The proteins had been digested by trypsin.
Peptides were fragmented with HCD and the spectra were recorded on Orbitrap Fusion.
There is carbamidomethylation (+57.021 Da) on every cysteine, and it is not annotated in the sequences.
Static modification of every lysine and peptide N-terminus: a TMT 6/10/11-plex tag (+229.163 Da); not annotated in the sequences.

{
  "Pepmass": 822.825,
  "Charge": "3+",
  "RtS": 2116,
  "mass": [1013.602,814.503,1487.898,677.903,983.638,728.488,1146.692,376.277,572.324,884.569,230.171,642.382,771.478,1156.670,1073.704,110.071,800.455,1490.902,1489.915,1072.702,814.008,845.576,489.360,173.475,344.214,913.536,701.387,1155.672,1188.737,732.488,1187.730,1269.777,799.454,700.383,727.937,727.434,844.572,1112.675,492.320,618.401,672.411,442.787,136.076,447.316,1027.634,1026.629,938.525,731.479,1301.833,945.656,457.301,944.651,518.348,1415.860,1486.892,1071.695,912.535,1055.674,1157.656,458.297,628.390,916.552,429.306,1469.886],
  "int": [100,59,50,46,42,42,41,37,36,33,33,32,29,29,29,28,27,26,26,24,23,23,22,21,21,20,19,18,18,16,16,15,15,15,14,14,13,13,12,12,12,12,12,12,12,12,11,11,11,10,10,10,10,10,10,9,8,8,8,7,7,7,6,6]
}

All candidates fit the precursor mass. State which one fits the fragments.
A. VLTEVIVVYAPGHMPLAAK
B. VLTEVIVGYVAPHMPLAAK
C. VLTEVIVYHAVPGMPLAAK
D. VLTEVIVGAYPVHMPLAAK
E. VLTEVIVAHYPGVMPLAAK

Best fit: C
Per candidate, the matched b and y ions number 8 for A, 8 for B, 15 for C, 8 for D and 10 for E.

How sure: 0.99
Marked peaks: y(8) 1013.602, b(10)++ 677.903, b(7) 983.638, y(5) 728.488, b(8) 1146.692, y(1) 376.277, b(6) 884.569, cleaved tag 230.171, b(9)++ 642.382, b(5) 771.478, H immonium 110.071, b(11)++ isotope 727.937, b(11)++ 727.434, y(9) 1112.675, b(4) 672.411, Y immonium 136.076, y(2) 447.316, y(3) 518.348, y(7) 916.552, y(2)-H2O 429.306
Likely co-fragmented peptide: NIDQVLLELK, 2+, precursor 822.02. Ions: b(2) 457.301, y(2) 489.360, b(3) 572.324, y(3) 618.401, b(4) 700.383, b(5) 799.454, y(5) 844.572, b(6) 912.535, y(7) 1071.695